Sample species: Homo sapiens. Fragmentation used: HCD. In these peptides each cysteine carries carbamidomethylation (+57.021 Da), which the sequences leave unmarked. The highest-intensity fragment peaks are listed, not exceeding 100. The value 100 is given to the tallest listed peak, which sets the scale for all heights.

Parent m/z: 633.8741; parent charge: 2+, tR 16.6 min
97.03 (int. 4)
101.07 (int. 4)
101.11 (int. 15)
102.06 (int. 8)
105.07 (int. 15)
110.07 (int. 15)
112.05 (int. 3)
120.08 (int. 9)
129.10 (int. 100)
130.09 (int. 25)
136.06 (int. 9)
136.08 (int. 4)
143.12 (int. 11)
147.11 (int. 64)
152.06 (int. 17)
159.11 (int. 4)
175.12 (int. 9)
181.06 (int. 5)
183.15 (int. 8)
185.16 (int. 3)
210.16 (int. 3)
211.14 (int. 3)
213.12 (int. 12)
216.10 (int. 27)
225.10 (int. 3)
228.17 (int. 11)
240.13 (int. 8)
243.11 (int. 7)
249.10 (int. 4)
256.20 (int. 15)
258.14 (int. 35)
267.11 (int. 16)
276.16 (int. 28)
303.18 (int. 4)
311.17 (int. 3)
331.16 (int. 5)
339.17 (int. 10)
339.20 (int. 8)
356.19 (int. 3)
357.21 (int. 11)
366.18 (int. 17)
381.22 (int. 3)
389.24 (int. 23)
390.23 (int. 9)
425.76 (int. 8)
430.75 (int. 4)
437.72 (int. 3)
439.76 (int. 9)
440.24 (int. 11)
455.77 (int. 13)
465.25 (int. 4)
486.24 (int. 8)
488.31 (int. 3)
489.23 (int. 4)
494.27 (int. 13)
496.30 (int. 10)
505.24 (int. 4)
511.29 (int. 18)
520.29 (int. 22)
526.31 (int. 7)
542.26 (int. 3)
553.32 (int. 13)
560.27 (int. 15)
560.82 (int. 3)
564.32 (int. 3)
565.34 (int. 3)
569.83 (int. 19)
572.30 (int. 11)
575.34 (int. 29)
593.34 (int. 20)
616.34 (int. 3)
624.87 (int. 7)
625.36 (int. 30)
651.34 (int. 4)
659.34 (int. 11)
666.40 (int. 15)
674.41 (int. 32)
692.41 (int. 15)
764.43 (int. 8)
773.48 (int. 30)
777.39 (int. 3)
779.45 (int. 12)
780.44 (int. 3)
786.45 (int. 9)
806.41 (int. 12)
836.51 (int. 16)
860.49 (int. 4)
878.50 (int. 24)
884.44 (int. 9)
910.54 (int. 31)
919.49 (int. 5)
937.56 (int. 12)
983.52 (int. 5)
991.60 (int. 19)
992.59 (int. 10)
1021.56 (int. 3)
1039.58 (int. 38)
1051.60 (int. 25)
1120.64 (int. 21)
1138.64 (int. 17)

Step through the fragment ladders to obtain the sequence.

For precursor m/z 633.8741 and charge 2+: neutral mass 1265.734 Da.

Stepping through the y ions from the C-terminus, beginning from water plus a proton (19.018):
y1 147.11: +128.09 = K
y2 276.16: +129.05 = E
y3 389.24: +113.08 = L/I
y4 488.31: +99.07 = V
y5 575.34: +87.03 = S
y6 674.41: +99.07 = V
y7 773.48: +99.07 = V
y8 910.54: +137.06 = H
y9 1039.58: +129.04 = E
y10 1138.64: +99.06 = V
Remaining mass between the last y ion and MH+: 128.10 = K

b series, N-terminal residue first, counted from a proton (1.007):
b2 228.17: +227.16 = a gap that may be K + V (this step gives no order)
b3 357.21: +129.04 = E
b4 494.27: +137.06 = H
b5 593.34: +99.07 = V
b6 692.41: +99.07 = V
b ion 878.50: +186.09 = a gap that may be W, or S + V (this step gives no order)
b ion 991.60: +113.10 = L/I
b ion 1120.64: +129.04 = E
(MH+ - H2O) less the final b ion: 128.09 = K

Sequence matched: KVEHVVSVLEK (theoretical mass 1265.734 Da). Note that the steps do not separate L from I.

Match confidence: confident
Interpreted peaks: 101.11 a1+, 102.06 immonium E, 110.07 immonium H, 129.10 y1-H2O+, 130.09 y1-NH3+, 147.11 y1+, 210.16 b2-H2O+, 211.14 b2-NH3+, 228.17 b2+, 249.10 internal EH-H2O, 258.14 y2-H2O+, 267.11 internal EH, 276.16 y2+, 339.20 b3-H2O+, 357.21 b3+, 366.18 internal VEH, 381.22 b7-H2O++, 389.24 y3+, 390.23 b7++, 430.75 b8-H2O++, 439.76 b8++, 455.77 y8++, 465.25 internal VEHV, 488.31 y4+, 494.27 b4+, 496.30 b9++, 511.29 y9-H2O++, 520.29 y9++, 560.82 b10++, 565.34 a5+, 569.83 y10++, 575.34 y5+, 593.34 b5+, 624.87 parent-H2O++, 625.36 parent-NH3++, 674.41 y6+, 692.41 b6+, 773.48 y7+, 860.49 b8-H2O+, 878.50 b8+, 910.54 y8+, 991.60 b9+, 1021.56 y9-H2O+, 1039.58 y9+, 1120.64 b10+, 1138.64 y10+